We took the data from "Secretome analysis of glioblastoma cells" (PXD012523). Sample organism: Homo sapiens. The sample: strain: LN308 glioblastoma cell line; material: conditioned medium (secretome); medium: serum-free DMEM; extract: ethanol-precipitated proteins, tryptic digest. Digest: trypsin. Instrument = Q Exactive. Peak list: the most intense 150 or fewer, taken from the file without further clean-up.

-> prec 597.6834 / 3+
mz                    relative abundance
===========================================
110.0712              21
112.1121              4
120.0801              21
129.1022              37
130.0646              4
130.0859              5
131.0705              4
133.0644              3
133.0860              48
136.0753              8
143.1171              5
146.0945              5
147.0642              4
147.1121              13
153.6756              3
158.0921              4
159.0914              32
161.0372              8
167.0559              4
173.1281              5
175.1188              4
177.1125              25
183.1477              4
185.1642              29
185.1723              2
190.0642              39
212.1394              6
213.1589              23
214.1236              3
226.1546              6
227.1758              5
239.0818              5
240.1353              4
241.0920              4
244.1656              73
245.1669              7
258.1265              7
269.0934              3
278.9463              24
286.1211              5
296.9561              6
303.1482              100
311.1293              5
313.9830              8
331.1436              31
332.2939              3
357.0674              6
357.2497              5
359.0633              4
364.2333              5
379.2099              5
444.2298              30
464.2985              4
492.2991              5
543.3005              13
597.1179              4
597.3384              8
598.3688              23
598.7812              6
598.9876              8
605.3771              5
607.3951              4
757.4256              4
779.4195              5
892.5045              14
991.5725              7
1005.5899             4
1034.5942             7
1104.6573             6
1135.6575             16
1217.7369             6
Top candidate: [Carbamidomethyl]-C[Carbamidomethyl]ILVITWIQHLIPK - likely
Precursor neutral mass: 1790.028 Da
Labelled peaks: 110.07 immonium H | 129.10 y1-H2O | 130.09 y1-NH3 | 147.11 y1 | 159.09 immonium W | 185.16 int(LV-CO) | 190.06 a1 | 213.16 int(LV) | 226.15 y2-H2O | 227.18 int(IL) | 244.17 y2 | 245.17 y2 M+1 | 303.15 a2 | 331.14 b2 | 357.25 y3 | 364.23 int(HLI) | 379.21 int(IQH) | 444.23 b3 | 543.30 b4 | 607.40 y5 | 757.43 b6 | 1034.59 y8 | 1135.66 y9